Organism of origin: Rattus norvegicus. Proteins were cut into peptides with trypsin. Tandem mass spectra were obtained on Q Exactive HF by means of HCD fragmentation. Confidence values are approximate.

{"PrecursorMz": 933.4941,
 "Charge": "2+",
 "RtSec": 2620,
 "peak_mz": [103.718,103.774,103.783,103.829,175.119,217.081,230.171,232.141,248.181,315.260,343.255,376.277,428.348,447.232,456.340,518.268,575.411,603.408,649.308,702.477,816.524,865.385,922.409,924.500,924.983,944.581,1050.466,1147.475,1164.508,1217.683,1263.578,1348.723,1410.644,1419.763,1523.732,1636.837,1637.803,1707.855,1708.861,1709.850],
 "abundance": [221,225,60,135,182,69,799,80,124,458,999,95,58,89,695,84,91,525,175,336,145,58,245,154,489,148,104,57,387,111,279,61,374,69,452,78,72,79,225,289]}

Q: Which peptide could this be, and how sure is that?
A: [TMT6plex]-ILFVNQGSEMASQGR
Certainty: secure
Other contenders: n/a

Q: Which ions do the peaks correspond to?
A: {"y1": 175.119, "int SE": 217.081, "tag ion": 230.171, "y2": 232.141, "a1": 315.260, "b1": 343.255, "a2": 428.348, "y4": 447.232, "b2": 456.340, "y5": 518.268, "a3": 575.411, "b3": 603.408, "y6": 649.308, "b4": 702.477, "b5": 816.524, "y8": 865.385, "y9": 922.409, "precursor-NH3^2": 924.983, "b6": 944.581, "y10": 1050.466, "y11-NH3": 1147.475, "y11": 1164.508, "b9": 1217.683, "y12": 1263.578, "b10": 1348.723, "y13": 1410.644, "b11": 1419.763, "y14": 1523.732}

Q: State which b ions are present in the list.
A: b1, b2, b3, b4, b5, b6, b9, b10 and b11.

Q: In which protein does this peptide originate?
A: Ufm1-specific protease 2 (Ufsp2, Q5XIB4), residues 362 to 376.

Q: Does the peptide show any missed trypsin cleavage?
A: No, none.

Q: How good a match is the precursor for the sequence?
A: Against the calculated m/z of 933.4907, the error is +3.7 ppm.